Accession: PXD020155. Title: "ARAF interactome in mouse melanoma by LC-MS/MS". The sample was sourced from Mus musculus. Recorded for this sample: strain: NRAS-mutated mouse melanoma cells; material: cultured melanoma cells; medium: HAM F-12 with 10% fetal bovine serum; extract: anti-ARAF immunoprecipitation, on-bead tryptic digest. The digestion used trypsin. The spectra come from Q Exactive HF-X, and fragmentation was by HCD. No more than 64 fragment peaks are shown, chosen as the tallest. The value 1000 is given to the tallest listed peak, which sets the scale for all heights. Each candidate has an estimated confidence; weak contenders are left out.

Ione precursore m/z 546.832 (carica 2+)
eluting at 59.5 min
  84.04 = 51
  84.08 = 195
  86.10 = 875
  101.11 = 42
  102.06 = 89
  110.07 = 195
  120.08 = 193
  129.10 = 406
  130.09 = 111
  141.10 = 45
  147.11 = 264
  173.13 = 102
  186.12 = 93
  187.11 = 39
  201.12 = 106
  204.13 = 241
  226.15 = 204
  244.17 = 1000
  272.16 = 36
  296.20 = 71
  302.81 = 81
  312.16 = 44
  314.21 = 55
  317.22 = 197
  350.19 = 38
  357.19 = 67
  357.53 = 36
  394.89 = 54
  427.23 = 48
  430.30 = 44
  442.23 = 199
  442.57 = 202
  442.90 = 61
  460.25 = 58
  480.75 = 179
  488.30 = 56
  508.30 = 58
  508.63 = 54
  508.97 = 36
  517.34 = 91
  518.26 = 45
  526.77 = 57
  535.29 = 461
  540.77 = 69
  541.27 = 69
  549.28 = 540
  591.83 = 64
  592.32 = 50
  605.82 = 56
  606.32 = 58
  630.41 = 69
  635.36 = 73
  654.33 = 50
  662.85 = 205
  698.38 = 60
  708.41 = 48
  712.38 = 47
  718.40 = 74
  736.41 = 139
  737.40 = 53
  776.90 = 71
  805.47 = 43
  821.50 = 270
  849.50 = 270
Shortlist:
1. RIAFFTLPK (prob. 0.99)
Molecular formula: C54H85N13O11
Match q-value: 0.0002
Species: Mus musculus
Peak annotations:
- y2, 244.17
- imm(L/I), 86.10
- y1-H2O, 129.10
- b7, 849.50
- a7, 821.50
- y1, 147.11
- y2-H2O, 226.15
- imm(K-NH3), 84.08
- imm(F), 120.08
- b6, 736.41
- y1-NH3, 130.09
- b6-H2O, 718.40
- b5, 635.36
- b4, 488.30
- y7-H2O, 805.47
- imm(K), 101.11
Likely co-fragmented peptide: GTLRRDFNHINVELSLLGK/4 at m/z 546.31, with y2 204.13, b3 272.16, y3 317.22, y4 430.30, y5 517.34